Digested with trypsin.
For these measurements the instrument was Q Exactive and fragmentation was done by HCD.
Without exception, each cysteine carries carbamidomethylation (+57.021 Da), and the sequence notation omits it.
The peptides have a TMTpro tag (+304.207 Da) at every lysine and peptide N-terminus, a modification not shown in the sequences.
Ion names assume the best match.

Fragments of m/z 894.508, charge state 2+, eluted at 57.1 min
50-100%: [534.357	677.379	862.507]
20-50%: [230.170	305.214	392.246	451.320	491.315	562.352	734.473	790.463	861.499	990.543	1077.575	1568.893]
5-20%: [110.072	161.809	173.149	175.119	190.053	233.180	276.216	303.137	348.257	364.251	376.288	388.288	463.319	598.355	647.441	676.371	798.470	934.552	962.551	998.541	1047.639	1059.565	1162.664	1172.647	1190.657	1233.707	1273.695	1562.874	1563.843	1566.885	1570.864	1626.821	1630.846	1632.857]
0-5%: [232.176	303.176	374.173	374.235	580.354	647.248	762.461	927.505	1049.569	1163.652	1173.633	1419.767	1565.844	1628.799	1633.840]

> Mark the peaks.
451.320 y1 +K, 598.355 y2 +M[Oxidation], 798.470 y4 +SI, 927.505 y5 +E, 392.246 b1 +S, 491.315 b2 +V, 562.352 b3 +A, 677.379 b4 +D, 790.463 b5 +L, 861.499 b6 +A, 990.543 b7 +E, 1077.575 b8 +S, 1190.657 b9 +I, 647.441 y3-CH4SO, 734.473 y4-CH4SO, 934.552 y6-CH4SO, 1047.639 y7-CH4SO, 1233.707 y9-CH4SO, 1059.565 b8-H2O, 1172.647 b9-H2O, 1273.695 b10-CH4SO, 364.251 a1, 463.319 a2, 534.357 a3, 962.551 a7, 1162.664 a9, 862.507 precursor-CH4SO^2+, 305.214 whole tag

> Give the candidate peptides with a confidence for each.
SVADLAESIM[Oxidation]K [almost certain]

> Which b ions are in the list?
b1, b2, b3, b4, b5, b6, b7, b8 and b9.

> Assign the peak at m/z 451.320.
Peak m/z 451.320 -> y1: the last residue (K), charge 1+.

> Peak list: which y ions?
y1, y2, y4 and y5.